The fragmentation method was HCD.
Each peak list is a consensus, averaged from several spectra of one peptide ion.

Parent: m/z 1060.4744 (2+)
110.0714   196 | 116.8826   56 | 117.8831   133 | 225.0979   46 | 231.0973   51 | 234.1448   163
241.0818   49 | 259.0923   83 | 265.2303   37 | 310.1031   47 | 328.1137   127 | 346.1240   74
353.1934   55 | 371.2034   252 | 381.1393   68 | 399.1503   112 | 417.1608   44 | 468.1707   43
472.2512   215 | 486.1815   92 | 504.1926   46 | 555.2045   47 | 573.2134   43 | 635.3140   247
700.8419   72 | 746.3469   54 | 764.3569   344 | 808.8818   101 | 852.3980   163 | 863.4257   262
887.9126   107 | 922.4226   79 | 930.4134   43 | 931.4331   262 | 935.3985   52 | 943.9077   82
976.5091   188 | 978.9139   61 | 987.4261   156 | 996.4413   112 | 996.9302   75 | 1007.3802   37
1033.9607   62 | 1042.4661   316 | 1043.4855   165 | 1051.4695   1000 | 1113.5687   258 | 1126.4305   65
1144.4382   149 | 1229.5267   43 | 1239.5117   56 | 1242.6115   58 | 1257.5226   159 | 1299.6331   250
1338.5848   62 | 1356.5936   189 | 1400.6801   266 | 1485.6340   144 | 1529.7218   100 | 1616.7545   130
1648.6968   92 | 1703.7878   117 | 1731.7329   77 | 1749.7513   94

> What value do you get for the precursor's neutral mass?
Neutral mass = 2 × (m/z − 1.00728) = 2118.934 Da.

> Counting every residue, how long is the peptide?
19 residues in total.

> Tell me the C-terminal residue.
Lysine, symbol K.

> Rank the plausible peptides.
EESASSETGEHLVEYTHSK
Confidence: confident, 99%
Other candidates: n/a

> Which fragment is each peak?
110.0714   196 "imm H" | 116.8826   56 "n/a" | 117.8831   133 "n/a" | 225.0979   46 "int(HS)" | 231.0973   51 "a2" | 234.1448   163 "y2"
241.0818   49 "b2-H2O" | 259.0923   83 "b2" | 265.2303   37 "n/a" | 310.1031   47 "n/a" | 328.1137   127 "b3-H2O" | 346.1240   74 "b3"
353.1934   55 "y3-H2O" | 371.2034   252 "y3" | 381.1393   68 "n/a" | 399.1503   112 "b4-H2O" | 417.1608   44 "b4" | 468.1707   43 "n/a"
472.2512   215 "y4" | 486.1815   92 "b5-H2O" | 504.1926   46 "b5" | 555.2045   47 "n/a" | 573.2134   43 "b6-H2O" | 635.3140   247 "y5"
700.8419   72 "y12++" | 746.3469   54 "y6-H2O" | 764.3569   344 "y6" | 808.8818   101 "y14++" | 852.3980   163 "y15++" | 863.4257   262 "y7"
887.9126   107 "y16++" | 922.4226   79 "y17-H2O++" | 930.4134   43 "n/a" | 931.4331   262 "y17++" | 935.3985   52 "n/a" | 943.9077   82 "b17++"
976.5091   188 "y8" | 978.9139   61 "n/a" | 987.4261   156 "b18++" | 996.4413   112 "n/a" | 996.9302   75 "n/a" | 1007.3802   37 "b10"
1033.9607   62 "n/a" | 1042.4661   316 "n/a" | 1043.4855   165 "n/a" | 1051.4695   1000 "p-H2O++" | 1113.5687   258 "y9" | 1126.4305   65 "b11-H2O"
1144.4382   149 "b11" | 1229.5267   43 "a12" | 1239.5117   56 "b12-H2O" | 1242.6115   58 "y10" | 1257.5226   159 "b12" | 1299.6331   250 "y11"
1338.5848   62 "b13-H2O" | 1356.5936   189 "b13" | 1400.6801   266 "y12" | 1485.6340   144 "b14" | 1529.7218   100 "y13" | 1616.7545   130 "y14"
1648.6968   92 "b15" | 1703.7878   117 "y15" | 1731.7329   77 "b16-H2O" | 1749.7513   94 "b16"